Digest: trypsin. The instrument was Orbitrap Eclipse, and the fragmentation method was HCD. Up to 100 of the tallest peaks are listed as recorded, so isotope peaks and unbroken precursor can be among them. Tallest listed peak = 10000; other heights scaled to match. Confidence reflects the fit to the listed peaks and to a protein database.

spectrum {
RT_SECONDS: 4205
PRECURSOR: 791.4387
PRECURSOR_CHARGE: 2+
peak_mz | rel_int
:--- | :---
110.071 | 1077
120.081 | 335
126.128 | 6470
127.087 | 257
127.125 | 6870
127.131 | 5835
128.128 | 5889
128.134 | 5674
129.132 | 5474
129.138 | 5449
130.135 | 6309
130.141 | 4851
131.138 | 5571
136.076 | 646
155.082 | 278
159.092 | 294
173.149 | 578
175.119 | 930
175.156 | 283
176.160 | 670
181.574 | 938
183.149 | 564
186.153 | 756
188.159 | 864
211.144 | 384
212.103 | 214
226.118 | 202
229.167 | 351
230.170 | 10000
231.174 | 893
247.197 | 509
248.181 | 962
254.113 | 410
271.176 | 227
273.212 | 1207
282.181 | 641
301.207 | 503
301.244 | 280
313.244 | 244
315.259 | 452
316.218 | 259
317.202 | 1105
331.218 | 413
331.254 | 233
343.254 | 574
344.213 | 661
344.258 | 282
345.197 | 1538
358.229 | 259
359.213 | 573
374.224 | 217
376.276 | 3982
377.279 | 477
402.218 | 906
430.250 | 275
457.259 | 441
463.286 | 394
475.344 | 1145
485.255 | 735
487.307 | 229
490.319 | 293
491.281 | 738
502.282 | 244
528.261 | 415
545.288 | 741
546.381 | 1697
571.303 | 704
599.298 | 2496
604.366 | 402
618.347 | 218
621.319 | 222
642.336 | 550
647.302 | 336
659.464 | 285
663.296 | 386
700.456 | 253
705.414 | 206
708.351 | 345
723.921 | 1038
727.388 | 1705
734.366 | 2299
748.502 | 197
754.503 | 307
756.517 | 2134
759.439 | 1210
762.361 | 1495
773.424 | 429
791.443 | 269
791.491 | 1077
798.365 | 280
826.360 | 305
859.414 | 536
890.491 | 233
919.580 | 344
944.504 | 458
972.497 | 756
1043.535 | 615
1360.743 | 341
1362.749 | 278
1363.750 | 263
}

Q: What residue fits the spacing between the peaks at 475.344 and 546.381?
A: The spacing of 71.037 matches alanine (A), whose residue mass is 71.037.

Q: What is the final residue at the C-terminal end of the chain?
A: K, lysine.

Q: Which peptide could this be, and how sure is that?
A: [+229.1629]-DGM[+15.9949]NYPIAVK[+229.1629]
Estimated confidence: 0.99

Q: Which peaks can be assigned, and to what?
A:
- tag reporter, 126.128
- tag reporter, 127.125
- tag reporter, 127.131
- tag reporter, 128.128
- tag reporter, 128.134
- tag reporter, 129.132
- tag reporter, 129.138
- tag reporter, 130.135
- tag reporter, 130.141
- tag reporter, 131.138
- immonium Y, 136.076
- whole tag, 230.170
- whole tag iso1, 231.174
- internal PIA, 282.181
- a1+, 317.202
- b1+, 345.197
- a2+, 374.224
- y1+, 376.276
- y1+ iso1, 377.279
- b2+, 402.218
- y2+, 475.344
- b3-CH4SO+, 485.255
- y3+, 546.381
- b4-CH4SO+, 599.298
- y4+, 659.464
- b4+, 663.296
- y5+, 756.517
- precursor-CH4SO++, 759.439
- b5-CH4SO+, 762.361
- precursor++, 791.443
- a5+, 798.365
- b5+, 826.360
- b6-CH4SO+, 859.414
- y6+, 919.580
- b7-CH4SO+, 972.497
- b8-CH4SO+, 1043.535

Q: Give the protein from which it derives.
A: L-2-hydroxyglutarate dehydrogenase, mitochondrial (L2hgdh, Q91YP0), residues 235 to 244.

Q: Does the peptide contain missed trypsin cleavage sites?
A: It has none.

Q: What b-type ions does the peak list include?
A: b1, b2, b4 and b5.